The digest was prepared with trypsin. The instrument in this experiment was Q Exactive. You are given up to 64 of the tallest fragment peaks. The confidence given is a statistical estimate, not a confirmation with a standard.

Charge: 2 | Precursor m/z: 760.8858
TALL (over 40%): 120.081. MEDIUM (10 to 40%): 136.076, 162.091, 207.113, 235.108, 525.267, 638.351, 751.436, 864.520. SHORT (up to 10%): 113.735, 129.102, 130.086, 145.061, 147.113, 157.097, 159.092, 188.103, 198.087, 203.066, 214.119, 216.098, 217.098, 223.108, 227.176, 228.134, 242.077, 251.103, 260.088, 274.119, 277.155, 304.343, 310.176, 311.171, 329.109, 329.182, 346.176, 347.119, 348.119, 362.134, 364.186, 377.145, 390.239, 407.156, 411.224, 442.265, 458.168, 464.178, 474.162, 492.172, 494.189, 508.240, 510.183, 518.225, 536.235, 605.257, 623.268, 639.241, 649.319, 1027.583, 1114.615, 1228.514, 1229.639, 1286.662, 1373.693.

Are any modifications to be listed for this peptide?
No, there is none to report.

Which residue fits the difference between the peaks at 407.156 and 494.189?
A residue mass of 87.032, that of serine (S), matches the observed gap of 87.033.

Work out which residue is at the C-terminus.
Lysine (K)

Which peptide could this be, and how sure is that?
FSGDSYIILNTYK [99%]

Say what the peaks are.
imm(F) 120.081 | y1-H2O 129.102 | y1-NH3 130.086 | imm(Y) 136.076 | internal SG 145.061 | y1 147.113 | internal NT-CO 188.103 | internal NT-H2O 198.087 | internal DS 203.066 | a2 207.113 | internal NT 216.098 | b2-H2O 217.098 | internal SY-CO 223.108 | internal II 227.176 | internal LN 228.134 | b2 235.108 | internal SGD-H2O 242.077 | internal SY 251.103 | internal SGD 260.088 | b3-H2O 274.119 | internal YI 277.155 | y2 310.176 | internal LNT-H2O 311.171 | internal LNT 329.182 | internal SYI-H2O 346.176 | internal SGDS 347.119 | internal SYI 364.186 | internal YII 390.239 | b4 407.156 | y3 411.224 | internal ILNT 442.265 | b5 494.189 | y4-NH3 508.240 | y4 525.267 | y5 638.351 | b6-H2O 639.241 | y6 751.436 | y7 864.520 | y8 1027.583 | y9 1114.615 | y10 1229.639 | y11 1286.662 | y12 1373.693

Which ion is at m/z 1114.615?
Peak at m/z 1114.615, assigned y9: the last 9 residues (SYIILNTYK), charge 1+.

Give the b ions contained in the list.
b2, b4 and b5.

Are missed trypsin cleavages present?
None present.